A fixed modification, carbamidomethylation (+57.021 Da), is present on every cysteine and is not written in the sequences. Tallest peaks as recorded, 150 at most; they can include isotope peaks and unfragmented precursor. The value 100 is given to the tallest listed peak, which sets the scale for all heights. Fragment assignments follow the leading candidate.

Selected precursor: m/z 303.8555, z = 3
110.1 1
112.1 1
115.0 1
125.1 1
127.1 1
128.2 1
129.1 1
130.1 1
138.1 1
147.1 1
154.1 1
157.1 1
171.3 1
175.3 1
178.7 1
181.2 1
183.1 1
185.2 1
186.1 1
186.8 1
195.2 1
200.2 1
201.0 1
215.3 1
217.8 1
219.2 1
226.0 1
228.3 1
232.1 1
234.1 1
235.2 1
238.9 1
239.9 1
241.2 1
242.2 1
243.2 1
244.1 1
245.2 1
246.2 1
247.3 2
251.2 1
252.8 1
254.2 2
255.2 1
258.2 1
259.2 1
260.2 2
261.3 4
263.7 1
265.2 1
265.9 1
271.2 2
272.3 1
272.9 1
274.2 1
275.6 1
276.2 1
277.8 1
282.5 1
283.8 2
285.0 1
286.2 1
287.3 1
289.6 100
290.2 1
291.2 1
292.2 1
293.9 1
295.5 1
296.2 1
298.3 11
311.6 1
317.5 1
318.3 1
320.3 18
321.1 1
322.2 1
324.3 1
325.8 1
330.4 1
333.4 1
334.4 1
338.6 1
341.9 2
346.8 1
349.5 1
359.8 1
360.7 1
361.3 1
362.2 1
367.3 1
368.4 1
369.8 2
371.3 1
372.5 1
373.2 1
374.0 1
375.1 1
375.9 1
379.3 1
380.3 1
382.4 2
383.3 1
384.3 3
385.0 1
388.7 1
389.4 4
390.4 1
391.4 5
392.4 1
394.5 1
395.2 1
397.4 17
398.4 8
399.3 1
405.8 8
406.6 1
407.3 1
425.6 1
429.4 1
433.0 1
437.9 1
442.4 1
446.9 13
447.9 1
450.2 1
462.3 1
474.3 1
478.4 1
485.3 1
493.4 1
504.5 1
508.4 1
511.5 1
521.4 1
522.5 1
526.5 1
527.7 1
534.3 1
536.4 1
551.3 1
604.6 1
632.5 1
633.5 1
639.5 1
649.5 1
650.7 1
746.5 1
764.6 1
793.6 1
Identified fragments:
y2 260.2
y3 389.4
y5++ 320.3
b4++ 261.3
b6++ 382.4
precursor-H2O+++ 298.3
y3 isotope 390.4
Suggested sequence: (carb)-VKIHEIK
Confidence in the match: low, 45%
Alternative assignments: VK(carb)IHEIK - low, 40%
Protein match: Trigger factor (tig, P80698); Protein positions: 237-243; Organism: Bacillus subtilis; Measured neutral mass: 908.545 Da

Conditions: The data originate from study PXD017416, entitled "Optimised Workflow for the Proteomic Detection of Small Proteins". The sample was prepared from Bacillus subtilis subsp. subtilis str. 168. Sample conditions: strain: 168 trp+; material: cells; extract: Lys-C digest; method: LTQ Orbitrap Elite, CID. Frag. method: CID. Expect fragment mass errors of up to 0.5 m/z.